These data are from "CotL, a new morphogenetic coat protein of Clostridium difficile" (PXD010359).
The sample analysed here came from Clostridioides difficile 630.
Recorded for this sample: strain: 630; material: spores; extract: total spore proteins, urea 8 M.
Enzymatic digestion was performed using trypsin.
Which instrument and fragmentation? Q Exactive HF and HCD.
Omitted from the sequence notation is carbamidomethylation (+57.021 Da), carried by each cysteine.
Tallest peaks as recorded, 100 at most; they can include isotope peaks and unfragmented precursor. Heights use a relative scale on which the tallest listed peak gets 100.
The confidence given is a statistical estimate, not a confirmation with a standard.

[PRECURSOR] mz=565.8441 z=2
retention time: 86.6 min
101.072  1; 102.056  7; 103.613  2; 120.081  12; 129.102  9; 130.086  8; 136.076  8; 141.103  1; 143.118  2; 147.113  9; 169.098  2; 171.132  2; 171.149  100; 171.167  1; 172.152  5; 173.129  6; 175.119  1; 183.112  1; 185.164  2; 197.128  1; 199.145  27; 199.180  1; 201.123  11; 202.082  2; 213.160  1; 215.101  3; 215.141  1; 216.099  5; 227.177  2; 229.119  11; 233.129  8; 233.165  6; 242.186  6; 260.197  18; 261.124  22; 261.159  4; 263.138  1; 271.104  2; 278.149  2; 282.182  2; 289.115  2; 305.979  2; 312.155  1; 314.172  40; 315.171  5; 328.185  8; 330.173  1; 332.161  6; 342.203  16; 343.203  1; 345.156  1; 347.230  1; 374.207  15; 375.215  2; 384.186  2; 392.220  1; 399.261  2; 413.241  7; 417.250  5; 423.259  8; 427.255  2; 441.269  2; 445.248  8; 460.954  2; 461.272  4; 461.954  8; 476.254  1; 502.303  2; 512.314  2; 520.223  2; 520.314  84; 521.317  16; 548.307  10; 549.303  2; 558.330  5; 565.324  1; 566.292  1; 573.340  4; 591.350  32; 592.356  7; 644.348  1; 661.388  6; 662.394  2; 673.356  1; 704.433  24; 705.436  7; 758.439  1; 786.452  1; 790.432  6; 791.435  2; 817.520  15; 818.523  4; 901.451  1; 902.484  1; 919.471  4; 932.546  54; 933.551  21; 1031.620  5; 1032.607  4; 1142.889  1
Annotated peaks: 171.15 (a2+), 520.31 (y4+), 932.55 (y8+), 314.17 (b3+), 591.35 (y5+), 199.15 (b2+), 704.43 (y6+), 261.12 (internal PY), 933.55 (y8+ M+1), 260.20 (y2+), 521.32 (y4+ M+1), 342.20 (internal DLL), 817.52 (y7+), 374.21 (internal PYL), 201.12 (internal DL-CO), 229.12 (internal DL), 147.11 (y1+), 129.10 (y1-H2O+), 136.08 (Y immonium), 445.25 (internal LAPY), 233.13 (internal PY-CO), 423.26 (y3+), 328.19 (internal VDL), 130.09 (y1-NH3+), 592.36 (y5+ M+1), 705.44 (y6+ M+1), 413.24 (internal DLLA), 332.16 (internal APY), 242.19 (y2-H2O+), 172.15 (a2+ M+1), 1031.62 (y9+), 818.52 (y7+ M+1), 215.10 (internal VD), 169.10 (internal AP), 441.27 (internal VDLL), 399.26 (a4+), 282.18 (internal LAP), 502.30 (y4-H2O+), 427.26 (b4+), 227.18 (internal LL), 199.18 (internal LL-CO), 343.20 (internal DLL M+1), 141.10 (internal AP-CO)
Assignment: VVDLLAPYLK, probability 99%
Modified residues: none; Chemical formula: C55H91N11O14; Theoretical neutral mass: 1129.6747 Da; Error: -0.9 ppm; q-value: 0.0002; From protein: ATP synthase subunit beta (atpD, Q180W5); Neutral mass: 1129.674 Da; Residues whose order the peaks leave open: none